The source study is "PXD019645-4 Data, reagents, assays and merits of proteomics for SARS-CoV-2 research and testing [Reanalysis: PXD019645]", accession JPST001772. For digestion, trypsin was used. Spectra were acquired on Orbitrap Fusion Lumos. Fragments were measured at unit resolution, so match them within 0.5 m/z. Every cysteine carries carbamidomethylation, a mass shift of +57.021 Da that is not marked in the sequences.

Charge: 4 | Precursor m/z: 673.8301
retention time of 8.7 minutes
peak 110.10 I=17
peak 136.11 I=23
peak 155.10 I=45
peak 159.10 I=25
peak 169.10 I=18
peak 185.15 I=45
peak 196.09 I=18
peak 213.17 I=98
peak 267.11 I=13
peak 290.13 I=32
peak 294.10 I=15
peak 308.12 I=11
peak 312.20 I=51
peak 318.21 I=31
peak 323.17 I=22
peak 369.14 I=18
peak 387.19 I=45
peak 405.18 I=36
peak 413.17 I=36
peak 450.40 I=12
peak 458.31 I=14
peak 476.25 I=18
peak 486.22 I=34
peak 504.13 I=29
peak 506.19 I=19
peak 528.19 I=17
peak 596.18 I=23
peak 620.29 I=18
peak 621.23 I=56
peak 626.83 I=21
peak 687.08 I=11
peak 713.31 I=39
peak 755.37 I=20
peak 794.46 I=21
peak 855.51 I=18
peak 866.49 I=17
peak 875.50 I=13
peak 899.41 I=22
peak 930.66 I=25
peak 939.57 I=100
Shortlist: {"DPVPGYSVPAAEHSTITAWGKDHEK": "90%"}
Mods: none
Chemical formula: C120H178N32O39
Calculated mass: 2691.2929 Da
Precursor mass error: -0.6 ppm
Intensity explained: 59%
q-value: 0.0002
Residues whose order the peaks leave open: D1-P2, P4-V8, P9-A10, A11-E12, S14-T17, G20-K21, H23-K25
What each peak is:
413.17  y3 +HEK
528.19  y4 +D
713.31  y6 +GK
899.41  y7 +W
450.40  y7++
486.22  y8++ +A
687.08  y12++
458.31  y12+++
504.13  y13+++ +H
855.51  y15++ +AE
939.57  y17++ +PA
626.83  y17+++
794.46  y22+++
213.17  b2 +DP
312.20  b3 +V
930.66  y17-H2O++
294.10  b3-H2O
185.15  a2
110.10  immonium H
136.11  immonium Y
159.10  immonium W